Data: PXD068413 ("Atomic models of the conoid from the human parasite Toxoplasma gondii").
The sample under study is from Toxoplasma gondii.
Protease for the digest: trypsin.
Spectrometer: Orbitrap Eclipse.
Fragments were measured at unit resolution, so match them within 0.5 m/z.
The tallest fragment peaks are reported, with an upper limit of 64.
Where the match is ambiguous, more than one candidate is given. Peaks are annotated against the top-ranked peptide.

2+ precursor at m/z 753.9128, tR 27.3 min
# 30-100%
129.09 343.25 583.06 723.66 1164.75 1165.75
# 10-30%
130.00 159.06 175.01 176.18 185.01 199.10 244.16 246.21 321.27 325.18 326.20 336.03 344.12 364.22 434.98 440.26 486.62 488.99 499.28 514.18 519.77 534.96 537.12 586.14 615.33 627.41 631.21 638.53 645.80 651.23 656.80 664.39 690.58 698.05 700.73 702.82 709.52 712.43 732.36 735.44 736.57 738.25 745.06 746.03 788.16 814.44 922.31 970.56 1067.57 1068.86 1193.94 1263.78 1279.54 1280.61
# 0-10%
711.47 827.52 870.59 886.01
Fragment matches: 244.16 y2 +PK, 970.56 y10, 1067.57 y11 +P, 1164.75 y12 +P, 583.06 y12^2, 1279.54 y13 +D, 343.25 b3 +KVD, 440.26 b4 +P, 638.53 b6 +PT, 735.44 b7 +P, 488.99 b10^2 +AVA, 1263.78 b13 +ASE, 129.09 y1-18, 325.18 b3-18, 326.20 b3-17, 745.06 p-18^2, 1165.75 y12 M+1
Rank 1: KVDPPTPAVAASEPK (secure)
Mods: none
Matched intensity: 44%
Cleavages seen: 8 of 14
From protein: Uncharacterized protein (TGME49_235690, S8GE50)
Protein's organism: Toxoplasma gondii
Measured neutral mass: 1505.811 Da
Residues the ladder does not order: K1-V2, A8-A10, A11-E13, P14-K15